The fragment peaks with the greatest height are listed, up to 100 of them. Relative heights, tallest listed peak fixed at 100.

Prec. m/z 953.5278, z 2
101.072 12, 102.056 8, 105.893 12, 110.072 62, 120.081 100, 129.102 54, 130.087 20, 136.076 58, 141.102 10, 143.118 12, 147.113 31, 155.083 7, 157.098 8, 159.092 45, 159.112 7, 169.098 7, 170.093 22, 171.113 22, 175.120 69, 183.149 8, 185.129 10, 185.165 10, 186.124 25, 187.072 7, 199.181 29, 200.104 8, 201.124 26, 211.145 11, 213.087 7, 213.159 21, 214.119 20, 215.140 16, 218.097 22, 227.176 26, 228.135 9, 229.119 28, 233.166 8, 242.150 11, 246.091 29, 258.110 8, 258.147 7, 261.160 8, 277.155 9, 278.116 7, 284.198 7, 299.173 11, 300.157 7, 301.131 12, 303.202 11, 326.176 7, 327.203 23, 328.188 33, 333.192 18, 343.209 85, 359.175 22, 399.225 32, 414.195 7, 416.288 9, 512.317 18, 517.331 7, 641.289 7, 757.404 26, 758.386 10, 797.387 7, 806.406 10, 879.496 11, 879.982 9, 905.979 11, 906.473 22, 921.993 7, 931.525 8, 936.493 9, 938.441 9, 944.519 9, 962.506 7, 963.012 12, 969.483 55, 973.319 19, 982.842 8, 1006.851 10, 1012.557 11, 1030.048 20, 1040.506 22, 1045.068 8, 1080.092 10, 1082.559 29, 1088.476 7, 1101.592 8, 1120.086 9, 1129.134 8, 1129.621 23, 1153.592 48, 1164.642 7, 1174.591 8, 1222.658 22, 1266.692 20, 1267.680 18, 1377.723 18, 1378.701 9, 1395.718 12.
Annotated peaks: y(1) = 175.120 | y(3) = 343.209 | y(6) = 757.404 | y(8) = 969.483 | y(9) = 1082.559 | y(10) = 1153.592 | y(11) = 1266.692 | b(2) = 229.119 | b(3) = 328.188 | b(4) = 399.225 | b(5) = 512.317 | y(3)-NH3 = 326.176 | y(12)-NH3 = 1377.723 | a(2) = 201.124 | prec-H2O 2+ = 944.519 | int(LVA) = 284.198 | Q immonium = 101.072 | W immonium = 159.092
Likeliest peptide: DLVALQLALPDWLDPAR
Match probability: 0.99
Modifications: none
Elemental formula: C88H140N22O25
Theoretical neutral mass: 1905.0360 Da
Precursor mass error: +2.6 ppm
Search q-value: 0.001
From protein: RAS guanyl-releasing protein 2 (RASGRP2, Q7LDG7)

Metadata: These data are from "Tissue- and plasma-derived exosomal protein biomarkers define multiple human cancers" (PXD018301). The study's record names Homo sapiens and Mus musculus. Exosomes from conditioned media were isolated by sequential centrifugation and 100,000 xg ultracentrifugation; proteins were reduced, alkylated, and digested with LysC/trypsin, desalted on C18, and analysed by nano-LC-MS/MS on Q Exactive instruments. Experimental condition: material: exosomes from cell culture supernatant; extract: sequential ultracentrifugation, tryptic digest. Digestion of the proteins employed trypsin. Peptide fragmentation: HCD.